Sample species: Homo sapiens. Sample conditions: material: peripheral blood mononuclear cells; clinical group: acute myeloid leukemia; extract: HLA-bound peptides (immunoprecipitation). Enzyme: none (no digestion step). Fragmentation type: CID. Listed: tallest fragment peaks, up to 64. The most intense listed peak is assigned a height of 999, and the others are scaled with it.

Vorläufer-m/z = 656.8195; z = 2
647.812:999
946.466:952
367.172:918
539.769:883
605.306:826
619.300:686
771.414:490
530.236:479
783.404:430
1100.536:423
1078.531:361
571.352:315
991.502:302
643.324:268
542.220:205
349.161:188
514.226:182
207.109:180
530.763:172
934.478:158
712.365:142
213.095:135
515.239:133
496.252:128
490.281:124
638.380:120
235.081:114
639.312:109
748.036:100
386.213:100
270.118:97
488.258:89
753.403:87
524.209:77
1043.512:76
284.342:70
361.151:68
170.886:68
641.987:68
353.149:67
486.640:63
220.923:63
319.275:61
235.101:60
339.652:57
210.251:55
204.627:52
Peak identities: {"213.095": "y2", "270.118": "y3", "367.172": "y4", "530.236": "y5", "643.324": "y6", "771.414": "y7", "386.213": "y7++", "934.478": "y8", "991.502": "y9", "496.252": "y9++", "1078.531": "y10", "539.769": "y10++", "542.220": "b5", "783.404": "b7", "946.466": "b8", "1043.512": "b9", "1100.536": "b10", "619.300": "b11++", "349.161": "y4-H2O", "530.763": "y10-H2O++", "361.151": "b4-H2O", "524.209": "b5-H2O", "514.226": "a5", "647.812": "parent-H2O++"}
Proposed peptide: SFSGYKIYPGHG
Assignment confidence: almost certain
Mods: none; Chemical formula: C62H85N15O17; Theoretical neutral mass: 1311.6248 Da; Share of listed intensity explained: 74%; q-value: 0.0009; Organism: Homo sapiens; Residues the ladder does not order: S1-F2